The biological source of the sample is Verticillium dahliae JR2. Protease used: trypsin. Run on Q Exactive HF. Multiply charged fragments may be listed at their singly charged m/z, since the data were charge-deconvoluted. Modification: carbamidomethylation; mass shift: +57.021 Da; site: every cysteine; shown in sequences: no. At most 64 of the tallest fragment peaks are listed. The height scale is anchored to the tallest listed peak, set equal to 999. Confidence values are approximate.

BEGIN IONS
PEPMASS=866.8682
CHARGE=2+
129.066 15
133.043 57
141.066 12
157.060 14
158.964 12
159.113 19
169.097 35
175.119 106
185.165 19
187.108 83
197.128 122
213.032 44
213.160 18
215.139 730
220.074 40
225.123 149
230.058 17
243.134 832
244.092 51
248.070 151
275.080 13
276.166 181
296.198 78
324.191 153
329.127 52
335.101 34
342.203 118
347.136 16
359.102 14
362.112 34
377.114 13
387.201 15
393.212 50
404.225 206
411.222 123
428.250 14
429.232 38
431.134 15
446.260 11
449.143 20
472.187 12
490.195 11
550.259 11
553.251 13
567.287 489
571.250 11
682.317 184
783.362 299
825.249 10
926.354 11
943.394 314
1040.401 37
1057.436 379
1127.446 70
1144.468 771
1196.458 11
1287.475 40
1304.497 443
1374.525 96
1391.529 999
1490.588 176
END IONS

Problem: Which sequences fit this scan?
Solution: ELVSCSNCTDYQTR
ID confidence: very high

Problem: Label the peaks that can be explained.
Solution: 133.043 is immonium C(cam), 159.113 is internal-VS-CO, 169.097 is internal-VS-H2O, 175.119 is y1, 185.165 is internal-LV-CO, 187.108 is internal-VS, 213.160 is internal-LV, 215.139 is a2, 220.074 is internal-SC-CO, 225.123 is b2-H2O, 230.058 is internal-SC-H2O, 243.134 is b2, 248.070 is internal-SC, 275.080 is internal-NC, 276.166 is y2, 324.191 is b3-H2O, 329.127 is internal-VSC-H2O, 335.101 is internal-SCS, 342.203 is b3, 347.136 is internal-VSC, 359.102 is internal-CTD-H2O, 362.112 is internal-CSN, 377.114 is internal-CTD, 387.201 is y3-NH3, 404.225 is y3, 411.222 is b4-H2O, 429.232 is b4, 449.143 is internal-SCSN, 550.259 is y4-NH3, 567.287 is y4, 571.250 is b5-H2O, 682.317 is y5, 783.362 is y6, 943.394 is y7, 1040.401 is y8-NH3, 1057.436 is y8, 1127.446 is y9-NH3, 1144.468 is y9, 1287.475 is y10-NH3, 1304.497 is y10, 1391.529 is y11, 1490.588 is y12

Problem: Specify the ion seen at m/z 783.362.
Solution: m/z: 783.362 | Ion: y6 | Description: the last 6 residues (TDYQTR), charge 1+

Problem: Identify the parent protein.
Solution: serine--tRNA ligase (BJF96_g4712, A0A2J8DV40), residues 362 to 375.